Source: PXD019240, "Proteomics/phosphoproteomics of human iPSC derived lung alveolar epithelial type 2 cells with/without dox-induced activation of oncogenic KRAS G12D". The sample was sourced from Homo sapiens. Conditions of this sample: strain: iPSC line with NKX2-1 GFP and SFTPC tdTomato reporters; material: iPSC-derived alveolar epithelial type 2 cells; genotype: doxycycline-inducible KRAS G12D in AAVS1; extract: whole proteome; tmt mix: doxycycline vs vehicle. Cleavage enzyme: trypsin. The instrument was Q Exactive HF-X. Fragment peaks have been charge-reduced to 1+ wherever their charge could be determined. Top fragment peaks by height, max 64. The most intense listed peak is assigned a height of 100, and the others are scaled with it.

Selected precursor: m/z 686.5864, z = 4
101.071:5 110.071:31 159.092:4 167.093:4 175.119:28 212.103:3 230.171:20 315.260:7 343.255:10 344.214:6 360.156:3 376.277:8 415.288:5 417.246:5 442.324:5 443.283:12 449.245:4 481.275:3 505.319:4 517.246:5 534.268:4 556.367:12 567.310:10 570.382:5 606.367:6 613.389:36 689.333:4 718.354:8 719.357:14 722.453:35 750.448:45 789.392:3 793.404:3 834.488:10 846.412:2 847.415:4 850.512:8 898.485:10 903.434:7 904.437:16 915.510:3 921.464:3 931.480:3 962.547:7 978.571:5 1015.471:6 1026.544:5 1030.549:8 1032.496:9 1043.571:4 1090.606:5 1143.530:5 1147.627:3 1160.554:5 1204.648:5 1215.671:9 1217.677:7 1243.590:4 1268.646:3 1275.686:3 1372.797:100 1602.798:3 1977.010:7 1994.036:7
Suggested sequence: [TMT6plex]-HAEPEQNWEAVDGSQTETEK[TMT6plex]
Probability correct: 90%
Modified residues: a TMT 6/10/11-plex tag on the N-terminus and a TMT 6/10/11-plex tag on K20
Monoisotopic mass: 2742.3139 Da
Error: +1.0 ppm
Explained intensity: 18%
Backbone bonds with an ion: 6 of 19
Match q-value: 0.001
Protein match: Cation-independent mannose-6-phosphate receptor (IGF2R, P11717)
Location: 492-511
Taxon: Homo sapiens
Observed mass: 2742.316 Da
Fragment ions:
- y1, 376.277
- y2, 505.319
- y3, 606.367
- b3, 567.310
- b5, 793.404
- b6, 921.464
- y13-NH3++, 846.412
- b6-NH3, 904.437
- imm. Q, 101.071
- imm. H, 110.071
- imm. W, 159.092
- cleaved tag, 230.171